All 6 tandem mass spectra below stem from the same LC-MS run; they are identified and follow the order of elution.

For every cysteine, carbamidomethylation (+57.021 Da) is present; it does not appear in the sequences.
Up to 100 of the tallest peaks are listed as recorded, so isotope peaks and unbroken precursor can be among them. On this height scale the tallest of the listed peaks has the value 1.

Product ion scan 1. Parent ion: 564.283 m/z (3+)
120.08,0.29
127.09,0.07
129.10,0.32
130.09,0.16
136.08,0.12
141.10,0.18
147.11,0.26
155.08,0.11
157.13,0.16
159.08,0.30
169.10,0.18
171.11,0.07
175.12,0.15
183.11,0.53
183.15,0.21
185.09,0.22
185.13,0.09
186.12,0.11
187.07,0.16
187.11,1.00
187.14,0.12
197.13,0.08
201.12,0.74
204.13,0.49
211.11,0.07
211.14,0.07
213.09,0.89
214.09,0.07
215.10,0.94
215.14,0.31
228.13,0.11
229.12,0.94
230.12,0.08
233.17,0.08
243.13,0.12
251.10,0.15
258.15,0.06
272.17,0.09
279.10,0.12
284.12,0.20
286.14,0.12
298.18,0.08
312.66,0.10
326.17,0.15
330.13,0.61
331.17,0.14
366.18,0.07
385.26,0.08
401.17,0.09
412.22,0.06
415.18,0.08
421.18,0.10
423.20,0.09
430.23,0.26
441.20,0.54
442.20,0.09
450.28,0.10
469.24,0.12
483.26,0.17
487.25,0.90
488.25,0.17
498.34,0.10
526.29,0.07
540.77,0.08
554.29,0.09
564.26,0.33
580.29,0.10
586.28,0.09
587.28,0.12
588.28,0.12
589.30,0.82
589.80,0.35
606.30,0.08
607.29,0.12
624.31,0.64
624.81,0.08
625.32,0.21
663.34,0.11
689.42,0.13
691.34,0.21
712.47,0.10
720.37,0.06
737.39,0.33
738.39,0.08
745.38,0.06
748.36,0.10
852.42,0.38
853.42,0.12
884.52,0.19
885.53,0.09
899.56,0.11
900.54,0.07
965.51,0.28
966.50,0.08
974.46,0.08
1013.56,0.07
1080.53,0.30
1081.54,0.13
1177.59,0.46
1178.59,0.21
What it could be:
1) IDVDAPDIDIHGPEGK: 0.99
Modified residues: none
Backbone bonds with an ion: 11 of 15
From protein: AHNAK nucleoprotein (AHNAK, A0ABI8ARF9)
Observed mass: 1689.827 Da
Fragment assignments: 187.11 [y2-NH3], 229.12 [b2], 215.10 [int(DV)], 487.25 [y5], 213.09 [int(PD)], 589.30 [y11^2], 201.12 [a2], 624.31 [y6], 330.13 [int(DVD)], 441.20 [int(PDID)], 204.13 [y2], 1177.59 [y11], 852.42 [y8], 589.80 [y11^2 13C], 737.39 [y7], 129.10 [y1-H2O], 159.08 [int(DA-CO)], 1080.53 [y10], 965.51 [y9], 430.23 [y4], 147.11 [y1], 185.09 [int(PD-CO)], 1178.59 [y11 13C], 691.34 [int(PDIDIH)], 625.32 [y6 13C], 284.12 [int(DAP)], 169.10 [int(AP)], 141.10 [int(AP-CO)], 483.26 [y9^2], 488.25 [y5 13C], 187.07 [int(DA)], 130.09 [y1-NH3], 326.17 [int(PDI)], 1081.54 [y10 13C], 469.24 [y5-H2O], 853.42 [y8 13C], 286.14 [int(VDA)], 155.08 [int(GP)], 186.12 [y2-H2O], 421.18 [int(HGPE)], 580.29 [y11-H2O^2], 312.66 [y6^2], 423.20 [int(DIHG)], 401.17 [int(DVDA)], 442.20 [int(PDID) 13C], 540.77 [y10^2], 606.30 [y6-H2O], 230.12 [b2 13C], 966.50 [y9 13C], 211.11 [b2-H2O], 366.18 [int(DIH)], 127.09 [int(GP-CO)], 214.09 [int(PD) 13C], 412.22 [y4-H2O], 720.37 [y7-NH3]

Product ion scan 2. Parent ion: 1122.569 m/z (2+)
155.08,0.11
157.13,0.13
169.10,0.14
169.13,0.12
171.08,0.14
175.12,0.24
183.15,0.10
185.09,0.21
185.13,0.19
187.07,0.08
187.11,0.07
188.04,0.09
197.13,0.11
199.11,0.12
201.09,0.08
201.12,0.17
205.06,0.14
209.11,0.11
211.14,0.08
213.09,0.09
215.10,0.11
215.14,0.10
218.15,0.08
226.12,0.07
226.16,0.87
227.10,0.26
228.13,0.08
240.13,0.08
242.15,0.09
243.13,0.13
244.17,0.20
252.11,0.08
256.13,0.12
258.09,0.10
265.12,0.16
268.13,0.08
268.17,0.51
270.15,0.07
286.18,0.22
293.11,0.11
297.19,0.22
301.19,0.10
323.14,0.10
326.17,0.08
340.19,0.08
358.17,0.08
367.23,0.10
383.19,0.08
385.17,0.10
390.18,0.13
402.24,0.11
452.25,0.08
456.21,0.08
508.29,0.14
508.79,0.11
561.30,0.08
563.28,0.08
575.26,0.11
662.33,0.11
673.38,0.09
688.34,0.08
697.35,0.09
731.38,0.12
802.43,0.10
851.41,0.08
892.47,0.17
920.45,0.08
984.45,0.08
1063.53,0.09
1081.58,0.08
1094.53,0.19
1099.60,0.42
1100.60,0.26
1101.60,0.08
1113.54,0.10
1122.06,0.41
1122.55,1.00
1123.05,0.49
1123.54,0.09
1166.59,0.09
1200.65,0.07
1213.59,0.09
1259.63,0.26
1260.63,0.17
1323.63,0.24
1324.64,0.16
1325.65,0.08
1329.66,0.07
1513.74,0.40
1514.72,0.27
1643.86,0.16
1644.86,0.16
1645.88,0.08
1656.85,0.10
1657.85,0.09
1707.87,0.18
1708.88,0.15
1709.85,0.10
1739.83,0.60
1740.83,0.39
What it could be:
1) [Gln->pyro-Glu]-QPAPKPEPSYSEYASVQVQR: 0.90
Modified residues: cyclisation to pyroglutamate on the N-terminus
Backbone bonds with an ion: 5 of 19
From protein: Ig-like domain-containing protein (SIRPA, A0ABI8ALJ4)
Observed mass: 2243.123 Da
Fragment assignments: 1122.55 [precursor^2], 1739.83 [y15], 1123.05 [precursor^2 13C], 1513.74 [y13], 1740.83 [y15 13C], 175.12 [y1], 731.38 [b7], 1113.54 [precursor-H2O^2], 1123.54 [precursor^2 13C2], 1166.59 [y10], 1329.66 [y11]

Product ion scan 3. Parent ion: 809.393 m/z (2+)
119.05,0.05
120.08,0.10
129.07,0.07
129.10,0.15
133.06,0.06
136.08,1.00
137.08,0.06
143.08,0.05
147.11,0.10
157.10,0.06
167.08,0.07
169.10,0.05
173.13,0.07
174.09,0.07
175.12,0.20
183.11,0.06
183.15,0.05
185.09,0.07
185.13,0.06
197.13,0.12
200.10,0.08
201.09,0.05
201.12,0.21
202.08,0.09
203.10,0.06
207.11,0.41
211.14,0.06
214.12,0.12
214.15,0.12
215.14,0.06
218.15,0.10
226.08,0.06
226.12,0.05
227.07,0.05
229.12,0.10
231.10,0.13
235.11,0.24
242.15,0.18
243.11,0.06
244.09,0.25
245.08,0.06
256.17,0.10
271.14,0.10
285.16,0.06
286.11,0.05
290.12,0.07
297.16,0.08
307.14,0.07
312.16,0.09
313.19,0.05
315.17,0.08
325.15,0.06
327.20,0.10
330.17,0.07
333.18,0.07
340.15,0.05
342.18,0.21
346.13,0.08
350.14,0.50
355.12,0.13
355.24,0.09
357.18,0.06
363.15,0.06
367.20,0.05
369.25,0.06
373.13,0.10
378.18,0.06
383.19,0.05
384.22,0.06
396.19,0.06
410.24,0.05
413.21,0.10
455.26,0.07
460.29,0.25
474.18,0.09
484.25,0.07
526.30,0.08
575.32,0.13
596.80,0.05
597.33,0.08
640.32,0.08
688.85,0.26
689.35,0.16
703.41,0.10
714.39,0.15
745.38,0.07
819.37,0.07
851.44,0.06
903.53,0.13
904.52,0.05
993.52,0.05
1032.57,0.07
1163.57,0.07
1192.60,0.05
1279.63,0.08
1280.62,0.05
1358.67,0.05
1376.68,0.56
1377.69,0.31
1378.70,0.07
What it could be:
1) NSLQDQLDEEIDAK: 0.90
Modified residues: none
Backbone bonds with an ion: 6 of 13
From protein: Myosin heavy chain 11 (MYH11, A0ABI7XLU1)
Observed mass: 1616.771 Da
Fragment assignments: 201.12 [y2-NH3], 129.10 [y1-H2O], 147.11 [y1], 218.15 [y2], 202.08 [b2], 297.16 [b3-H2O], 315.17 [b3], 819.37 [y7], 174.09 [a2], 333.18 [y3]

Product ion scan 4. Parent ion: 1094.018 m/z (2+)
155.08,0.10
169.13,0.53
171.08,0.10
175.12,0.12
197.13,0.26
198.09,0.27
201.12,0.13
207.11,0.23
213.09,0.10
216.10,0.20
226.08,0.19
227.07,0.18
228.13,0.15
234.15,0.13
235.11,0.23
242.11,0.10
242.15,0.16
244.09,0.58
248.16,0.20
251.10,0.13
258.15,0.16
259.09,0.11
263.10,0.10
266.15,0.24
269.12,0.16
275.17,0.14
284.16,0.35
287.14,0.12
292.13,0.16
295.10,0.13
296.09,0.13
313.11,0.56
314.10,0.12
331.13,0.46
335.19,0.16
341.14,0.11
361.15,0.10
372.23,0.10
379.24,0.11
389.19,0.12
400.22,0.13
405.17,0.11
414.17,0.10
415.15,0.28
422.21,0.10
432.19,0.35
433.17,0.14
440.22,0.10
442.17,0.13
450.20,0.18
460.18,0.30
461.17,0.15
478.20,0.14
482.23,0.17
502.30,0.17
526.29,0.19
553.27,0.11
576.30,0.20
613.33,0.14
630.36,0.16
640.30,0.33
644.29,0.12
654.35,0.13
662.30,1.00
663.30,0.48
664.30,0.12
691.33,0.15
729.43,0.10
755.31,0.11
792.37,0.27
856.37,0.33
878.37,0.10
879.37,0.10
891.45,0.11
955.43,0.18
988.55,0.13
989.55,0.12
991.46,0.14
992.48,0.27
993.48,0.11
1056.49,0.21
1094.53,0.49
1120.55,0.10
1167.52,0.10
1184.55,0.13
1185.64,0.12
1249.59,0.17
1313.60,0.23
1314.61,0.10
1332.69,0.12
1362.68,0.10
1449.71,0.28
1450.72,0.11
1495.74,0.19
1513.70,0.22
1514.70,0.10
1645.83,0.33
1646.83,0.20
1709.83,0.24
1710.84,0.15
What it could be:
1) QDSFPVSLEQTVTDSAM[Oxidation]TSK: 0.99
Modified residues: oxidation on M17
Backbone bonds with an ion: 14 of 19
From protein: Microtubule-associated protein (MAP2, A0ABI7YUH5)
Observed mass: 2186.021 Da
Fragment assignments: 244.09 [b2], 313.11 [b3-H2O], 331.13 [b3], 284.16 [int(PVS)], 1645.83 [y16-CH4SO], 640.30 [y6], 856.37 [y8], 460.18 [b4-H2O], 1449.71 [y14-CH4SO], 792.37 [y8-CH4SO], 266.15 [int(PVS-H2O)], 1709.83 [y16], 1313.60 [y12], 1513.70 [y14], 1056.49 [y10], 216.10 [a2], 576.30 [y6-CH4SO], 1646.83 [y16-CH4SO 13C], 526.29 [int(PVSLE)], 226.08 [b2-H2O], 227.07 [b2-NH3], 955.43 [y9], 1249.59 [y12-CH4SO], 482.23 [y4], 335.19 [y3], 1710.84 [y16 13C], 691.33 [y7-CH4SO], 461.17 [b4-NH3], 478.20 [b4], 234.15 [y2], 654.35 [int(PVSLEQ)], 1184.55 [y11], 314.10 [b3-NH3], 1450.72 [y14-CH4SO 13C], 553.27 [y5], 891.45 [y9-CH4SO], 1362.68 [y13-CH4SO], 1514.70 [y14 13C], 1167.52 [y11-NH3], 1314.61 [y12 13C], 1120.55 [y11-CH4SO]
Probable co-eluting peptide: YAGSALQYEDVSTAVQNLQK, charge 2, m/z 1093.04; its peaks: 235.11 [b2], 275.17 [y2], 292.13 [b3], 450.20 [b5], 502.30 [y4], 630.36 [y5], 988.55 [y9]

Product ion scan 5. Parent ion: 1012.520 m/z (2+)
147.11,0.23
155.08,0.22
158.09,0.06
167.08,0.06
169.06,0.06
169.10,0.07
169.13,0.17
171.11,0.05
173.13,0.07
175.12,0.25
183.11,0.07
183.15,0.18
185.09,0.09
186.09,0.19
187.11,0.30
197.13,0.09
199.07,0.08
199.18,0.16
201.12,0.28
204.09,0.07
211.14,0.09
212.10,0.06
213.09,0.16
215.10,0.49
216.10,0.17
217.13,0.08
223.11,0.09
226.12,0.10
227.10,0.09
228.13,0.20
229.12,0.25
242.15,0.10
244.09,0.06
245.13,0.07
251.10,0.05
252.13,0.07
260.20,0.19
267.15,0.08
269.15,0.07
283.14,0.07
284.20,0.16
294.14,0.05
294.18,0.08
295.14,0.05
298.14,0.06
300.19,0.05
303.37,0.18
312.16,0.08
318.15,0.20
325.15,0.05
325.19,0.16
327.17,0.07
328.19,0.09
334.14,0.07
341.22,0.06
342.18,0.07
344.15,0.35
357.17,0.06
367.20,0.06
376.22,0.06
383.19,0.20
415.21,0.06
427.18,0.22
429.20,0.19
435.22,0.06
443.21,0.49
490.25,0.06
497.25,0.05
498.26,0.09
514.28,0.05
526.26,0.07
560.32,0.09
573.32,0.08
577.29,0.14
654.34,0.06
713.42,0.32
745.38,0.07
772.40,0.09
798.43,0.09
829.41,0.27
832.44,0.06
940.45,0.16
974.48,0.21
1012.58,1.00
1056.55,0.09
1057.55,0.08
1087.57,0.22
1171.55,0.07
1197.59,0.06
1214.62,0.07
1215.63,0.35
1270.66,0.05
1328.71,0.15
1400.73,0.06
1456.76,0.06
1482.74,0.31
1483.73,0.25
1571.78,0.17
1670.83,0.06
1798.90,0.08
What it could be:
1) VDIDVPDVDVQGPDWNLK: 0.99
Modified residues: none
Backbone bonds with an ion: 12 of 17
From protein: AHNAK nucleoprotein (AHNAK, A0ABI8ARF9)
Observed mass: 2023.025 Da
Fragment assignments: 215.10 [b2], 443.21 [b4], 344.15 [int(DID)], 1482.74 [y13], 187.11 [a2], 829.41 [y7], 1483.73 [y13 13C], 147.11 [y1], 427.18 [int(DVPD)], 260.20 [y2], 429.20 [int(DVDV)], 940.45 [y8-NH3], 577.29 [y10-H2O^2], 560.32 [y4], 772.40 [y6], 1056.55 [y9], 328.19 [b3], 1057.55 [y9 13C], 312.16 [int(DVP)], 283.14 [int(QGP)], 1171.55 [y10], 1270.66 [y11], 300.19 [a3]

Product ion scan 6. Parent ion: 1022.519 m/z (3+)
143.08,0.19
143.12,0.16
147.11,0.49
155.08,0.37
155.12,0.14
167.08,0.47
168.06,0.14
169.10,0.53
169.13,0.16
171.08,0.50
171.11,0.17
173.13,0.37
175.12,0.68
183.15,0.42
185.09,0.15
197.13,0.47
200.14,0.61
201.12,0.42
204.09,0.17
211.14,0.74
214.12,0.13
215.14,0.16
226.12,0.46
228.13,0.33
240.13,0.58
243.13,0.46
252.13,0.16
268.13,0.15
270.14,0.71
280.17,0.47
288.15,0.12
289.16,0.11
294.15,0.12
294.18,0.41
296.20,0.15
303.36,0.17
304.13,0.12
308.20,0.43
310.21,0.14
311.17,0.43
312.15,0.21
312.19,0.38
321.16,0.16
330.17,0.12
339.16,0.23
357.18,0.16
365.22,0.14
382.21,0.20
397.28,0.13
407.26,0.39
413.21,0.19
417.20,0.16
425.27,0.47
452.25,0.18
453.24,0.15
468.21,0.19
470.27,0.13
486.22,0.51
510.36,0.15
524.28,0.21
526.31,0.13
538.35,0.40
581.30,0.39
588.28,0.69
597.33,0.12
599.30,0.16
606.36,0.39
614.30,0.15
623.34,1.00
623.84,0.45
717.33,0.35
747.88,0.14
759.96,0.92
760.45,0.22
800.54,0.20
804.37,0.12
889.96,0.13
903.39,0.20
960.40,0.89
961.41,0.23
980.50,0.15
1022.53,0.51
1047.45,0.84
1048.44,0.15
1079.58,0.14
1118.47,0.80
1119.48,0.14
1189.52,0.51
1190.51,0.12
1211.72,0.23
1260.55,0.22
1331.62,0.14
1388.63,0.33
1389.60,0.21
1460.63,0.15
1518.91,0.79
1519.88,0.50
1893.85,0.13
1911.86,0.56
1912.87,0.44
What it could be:
1) SSLESIPLTLLPAAAAAAGAAAASGGEEGGGGAGGR: 0.90
Modified residues: none
Backbone bonds with an ion: 13 of 35
From protein: Exocyst complex component 8 (EXOC8, A0ABI7XLJ6)
Observed mass: 3064.535 Da
Fragment assignments: 960.40 [y12], 1047.45 [y13], 1118.47 [y14], 270.14 [b3-H2O], 588.28 [y8], 175.12 [y1], 240.13 [int(PAA)], 1911.86 [y25], 486.22 [b5-H2O], 1189.52 [y15], 425.27 [int(IPLT)], 1912.87 [y25 13C], 311.17 [int(PAAA)], 294.18 [int(PLT-H2O)], 312.19 [int(PLT)], 717.33 [y9], 1388.63 [y18], 961.41 [y12 13C], 1260.55 [y16], 312.15 [int(SLE-H2O)], 903.39 [y11], 382.21 [int(PAAAA)], 599.30 [b6-H2O], 417.20 [b4], 453.24 [int(PAAAAA)], 1119.48 [y14 13C], 214.12 [int(AAA)], 1893.85 [y25-H2O], 1190.51 [y15 13C], 330.17 [int(SLE)], 288.15 [b3]

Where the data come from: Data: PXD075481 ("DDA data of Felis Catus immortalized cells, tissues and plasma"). The sample material stems from Felis catus. Resource study building a PeptideAtlas of the domestic cat proteome from immortalized feline cell lines, several tissues and serum using DDA proteomics. Tissues come from a single healthy cat, acquired as technical replicate runs; the aim is identification coverage, not comparison between groups. Tissue homogenized in 8 M urea, reduced (TCEP), alkylated (iodoacetamide), trypsin digested, C18 cleaned; nanoLC DDA on Q Exactive HF, mostly 4 h gradients, three replicate runs per tissue. Sample details: material: brain tissue; health: healthy. The digest was prepared with trypsin. The mass spectrometer used was Q Exactive HF, with HCD as the fragmentation method.